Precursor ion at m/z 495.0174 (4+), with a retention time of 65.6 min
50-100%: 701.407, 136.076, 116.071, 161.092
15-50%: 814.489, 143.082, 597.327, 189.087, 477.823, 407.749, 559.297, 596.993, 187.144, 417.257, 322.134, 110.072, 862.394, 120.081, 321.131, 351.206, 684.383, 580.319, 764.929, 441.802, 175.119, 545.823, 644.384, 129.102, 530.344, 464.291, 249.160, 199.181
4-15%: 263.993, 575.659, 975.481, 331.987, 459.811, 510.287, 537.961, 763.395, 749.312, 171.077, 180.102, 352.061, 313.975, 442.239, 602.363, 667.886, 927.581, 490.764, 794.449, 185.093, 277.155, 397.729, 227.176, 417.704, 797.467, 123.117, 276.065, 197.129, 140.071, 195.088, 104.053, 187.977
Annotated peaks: y1 +R 175.119 | y3 +NK 417.257 | y4 +I 530.344 | y5 +N 644.384 | y6 +G 701.407 | y6^2 351.206 | y7 +L 814.489 | y7^2 407.749 | y8 +L 927.581 | y8^2 464.291 | y9^2 +Y 545.823 | y10^2 +L 602.363 | y11^2 +M 667.886 | y13^2 +GH 764.929 | y13^3 510.287 | y14^3 +M[Oxidation] 559.297 | y15^3 +L 596.993 | b2 +ST 189.087 | y6-NH3 684.383 | y7-NH3 797.467 | b2-H2O 171.077 | a2 161.092 | precursor-NH3^4 490.764 | internal-GH 195.088 | internal-LL-CO 199.181 | internal-LL 227.176 | internal-LY-CO 249.160 | internal-LY 277.155 | M immonium 104.053 | H immonium 110.072 | Y immonium 136.076 | y15^3+i 597.327
Top hit: STLM[Oxidation]GHMLYLLGNINKR
Confidence in the match: almost certain, 98%
Formula: C86H145N25O24S2
Protein match: HBS1-like protein (HBS1L, Q9Y450)

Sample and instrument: The sample was prepared from Homo sapiens. Sample conditions: extract: K-GG peptide immunoprecipitation; treatment: none. Protease: trypsin. Precursor fragmentation: HCD.